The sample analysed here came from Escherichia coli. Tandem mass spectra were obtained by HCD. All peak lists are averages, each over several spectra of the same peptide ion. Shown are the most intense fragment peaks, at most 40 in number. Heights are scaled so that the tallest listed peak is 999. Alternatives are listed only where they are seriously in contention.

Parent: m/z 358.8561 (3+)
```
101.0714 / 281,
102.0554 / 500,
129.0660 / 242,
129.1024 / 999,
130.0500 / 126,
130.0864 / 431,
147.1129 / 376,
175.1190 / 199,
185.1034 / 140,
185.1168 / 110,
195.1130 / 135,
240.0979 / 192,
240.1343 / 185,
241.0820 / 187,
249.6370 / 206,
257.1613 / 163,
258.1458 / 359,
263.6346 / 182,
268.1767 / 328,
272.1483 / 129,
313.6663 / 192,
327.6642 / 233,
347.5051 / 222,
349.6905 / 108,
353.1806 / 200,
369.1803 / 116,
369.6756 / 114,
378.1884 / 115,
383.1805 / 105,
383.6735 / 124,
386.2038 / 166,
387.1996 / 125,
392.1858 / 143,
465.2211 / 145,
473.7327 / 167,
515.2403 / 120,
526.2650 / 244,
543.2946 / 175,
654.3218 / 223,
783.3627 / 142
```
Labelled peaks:
147.1129	y1+
473.7327	y7++
543.2946	b4+
272.1483	b4++
129.1024	y1-H2O+
130.0864	y1-NH3+
257.1613	y2-H2O+
258.1458	y2-NH3+
386.2038	y3-H2O+
387.1996	y3-NH3+
515.2403	y4-NH3+
465.2211	y7-NH3++
268.1767	b2-NH3+
526.2650	b4-NH3+
263.6346	b4-NH3++
654.3218	b5-NH3+
327.6642	b5-NH3++
783.3627	b6-NH3+
392.1858	b6-NH3++
353.1806	p-NH3+++
101.0714	imm. Q
102.0554	imm. E
Possible sequences:
  KREEQEQK: 0.90
Modifications: none; Formula: C43H75N15O17; Monoisotopic mass: 1073.5465 Da; Share of listed intensity explained: 67%; Backbone bonds with an ion: 3 of 7; Protein match: PhoH-like protein (ybeZ, P0A9K3); Protein's organism: Escherichia coli; Order not fixed by the main ion series: R2-E4, Q5-Q7